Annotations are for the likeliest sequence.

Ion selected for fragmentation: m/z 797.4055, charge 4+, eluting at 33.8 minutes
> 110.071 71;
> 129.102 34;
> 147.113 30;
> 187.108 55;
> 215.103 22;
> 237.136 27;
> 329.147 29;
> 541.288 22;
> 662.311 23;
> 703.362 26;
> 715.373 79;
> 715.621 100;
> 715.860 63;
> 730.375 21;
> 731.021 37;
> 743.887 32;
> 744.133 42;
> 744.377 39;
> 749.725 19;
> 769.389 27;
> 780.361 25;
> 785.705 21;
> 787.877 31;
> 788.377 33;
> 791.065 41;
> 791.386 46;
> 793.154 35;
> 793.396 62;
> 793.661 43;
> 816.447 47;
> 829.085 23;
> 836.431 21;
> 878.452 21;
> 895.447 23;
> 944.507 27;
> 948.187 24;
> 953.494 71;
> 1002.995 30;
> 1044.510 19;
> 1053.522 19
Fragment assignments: 147.113 y1, 703.362 y6, 816.447 y7, 944.507 y8, 541.288 y9^2, 749.725 y20^3, 878.452 y23^3, 953.494 y26^3, 715.373 y26^4, 743.887 y27^4, 215.103 b2, 329.147 b3, 662.311 b13^2, 1002.995 b19^2, 1053.522 b20^2, 791.065 b22^3, 895.447 b25^3, 129.102 y1-H2O, 793.396 b8-H2O, 1044.510 b20-H2O^2, 187.108 a2, 793.154 p-NH3^4, 110.071 imm H, 715.621 y26^4 iso1, 744.133 y27^4 iso1, 744.377 y27^4 iso2
Hits:
1. DVNPGAKEETPGQRPVVTETHQLAELNEK (90%)
Mods: none
Chemical formula: C135H220N40O49
Theoretical neutral mass: 3185.5953 Da
Explained intensity: 70%
Bond coverage: 12 of 28
Species: Mus musculus
Observed mass: 3185.593 Da
Order not shown by the fragments: D1-V2, P4-A6, K7-E9, T10-Q13, R14-E19, A24-E25, L26-E28

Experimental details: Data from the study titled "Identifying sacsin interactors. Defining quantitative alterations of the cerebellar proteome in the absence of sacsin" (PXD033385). Species listed for the study: Homo sapiens and Mus musculus. Recorded for this sample: strain: C57BL/6; material: cerebellum; genotype: Sacs knockout; extract: whole tissue lysate (8 M urea); method: Orbitrap Exploris 480. The digestion used trypsin. The experiment used HCD for fragmentation.